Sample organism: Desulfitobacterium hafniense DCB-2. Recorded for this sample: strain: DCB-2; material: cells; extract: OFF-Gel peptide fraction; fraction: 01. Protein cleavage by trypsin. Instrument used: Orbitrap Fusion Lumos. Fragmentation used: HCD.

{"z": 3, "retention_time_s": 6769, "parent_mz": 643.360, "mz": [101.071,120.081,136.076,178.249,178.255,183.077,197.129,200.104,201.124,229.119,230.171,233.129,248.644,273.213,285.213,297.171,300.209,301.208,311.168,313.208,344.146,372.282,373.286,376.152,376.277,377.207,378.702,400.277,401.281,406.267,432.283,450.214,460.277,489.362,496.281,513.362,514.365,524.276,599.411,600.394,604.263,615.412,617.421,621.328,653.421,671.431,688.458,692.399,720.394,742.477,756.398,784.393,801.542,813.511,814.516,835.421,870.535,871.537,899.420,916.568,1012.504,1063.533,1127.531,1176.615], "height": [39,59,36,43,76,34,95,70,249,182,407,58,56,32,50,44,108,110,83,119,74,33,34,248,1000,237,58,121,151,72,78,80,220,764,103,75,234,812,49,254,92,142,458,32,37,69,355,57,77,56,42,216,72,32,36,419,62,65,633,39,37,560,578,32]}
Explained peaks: y1 (376.277) | y2 (489.362) | y3 (617.421) | y4 (688.458) | y5 (801.542) | y6 (916.568) | b1 (377.207) | b2 (524.276) | b3 (621.328) | b4 (784.393) | b5 (899.420) | b6 (1012.504) | b7 (1127.531) | y3-18 (599.411) | y3-17 (600.394) | y4-17 (671.431) | b2-64 (460.277) | b4-64 (720.394) | b5-64 (835.421) | b7-64 (1063.533) | b8-64 (1176.615) | a2 (496.281) | a4 (756.398) | int(AQ) (200.104) | int(DL-28) (201.124) | int(DL) (229.119) | int(DLD) (344.146) | int(PYD) (376.152) | int(PYDLD) (604.263) | Q immonium (101.071) | F immonium (120.081) | Y immonium (136.076) | tag ion (230.171)
Putative peptide: [TMT6plex]-M[Oxidation]FPYDLDLAQLK[TMT6plex], probability 0.99
Chemical formula: C84[13C]8H144N16[15N]2O24S; Theoretical neutral mass: 1927.0531 Da; Share of listed intensity explained: 79%; Bonds covered: 11 of 11; Neutral mass: 1927.058 Da; Order taken from the database: none